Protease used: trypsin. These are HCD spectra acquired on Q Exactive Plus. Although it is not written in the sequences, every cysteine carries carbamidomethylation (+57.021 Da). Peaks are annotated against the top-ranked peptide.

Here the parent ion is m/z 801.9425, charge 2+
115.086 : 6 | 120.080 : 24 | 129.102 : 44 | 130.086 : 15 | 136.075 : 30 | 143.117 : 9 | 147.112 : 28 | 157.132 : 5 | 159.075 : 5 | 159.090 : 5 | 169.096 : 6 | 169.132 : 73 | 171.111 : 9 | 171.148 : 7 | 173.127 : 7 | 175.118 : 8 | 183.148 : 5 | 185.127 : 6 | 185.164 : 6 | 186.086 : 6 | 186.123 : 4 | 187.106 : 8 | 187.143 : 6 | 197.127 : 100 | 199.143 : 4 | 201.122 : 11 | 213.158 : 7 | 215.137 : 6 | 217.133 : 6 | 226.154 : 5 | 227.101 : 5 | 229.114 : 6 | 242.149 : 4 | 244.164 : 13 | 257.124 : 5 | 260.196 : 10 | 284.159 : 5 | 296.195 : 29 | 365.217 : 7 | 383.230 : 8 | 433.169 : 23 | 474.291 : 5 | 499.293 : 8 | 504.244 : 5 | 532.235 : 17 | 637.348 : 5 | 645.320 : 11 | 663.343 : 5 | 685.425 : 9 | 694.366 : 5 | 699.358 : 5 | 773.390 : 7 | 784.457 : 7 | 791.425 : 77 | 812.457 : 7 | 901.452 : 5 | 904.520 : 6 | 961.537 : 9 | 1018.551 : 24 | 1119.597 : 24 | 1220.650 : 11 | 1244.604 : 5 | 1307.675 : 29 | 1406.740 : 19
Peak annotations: 129.10 y1-H2O; 130.09 y1-NH3; 136.08 immonium Y; 143.12 int(GL-CO); 147.11 y1; 159.08 int(TG); 169.10 int(VS-H2O); 169.13 a2; 171.11 int(GL); 171.15 int(VV-CO); 185.16 int(VI-CO); 187.11 int(VS); 197.13 b2; 199.14 int(VV); 213.16 int(VI); 260.20 y2; 296.20 b3; 365.22 b4-H2O; 383.23 b4; 433.17 int(PGYD); 474.29 y4; 532.24 int(PGYDV); 637.35 y5; 645.32 int(PGYDVI); 694.37 y6; 699.36 b8; 784.46 a9; 791.43 y7; 812.46 b9; 904.52 y8; 961.54 y9; 1018.55 y10; 1119.60 y11; 1220.65 y12; 1244.60 b13; 1307.68 y13; 1406.74 y14
Rank 1: PVVSTTGGLPGYDVIK
Confidence: 0.99
Modified residues: none
Calculated monoisotopic mass: 1601.8665 Da
Error: +2.5 ppm
Matched intensity: 79%
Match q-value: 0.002
Residues whose order the peaks leave open: P1-V2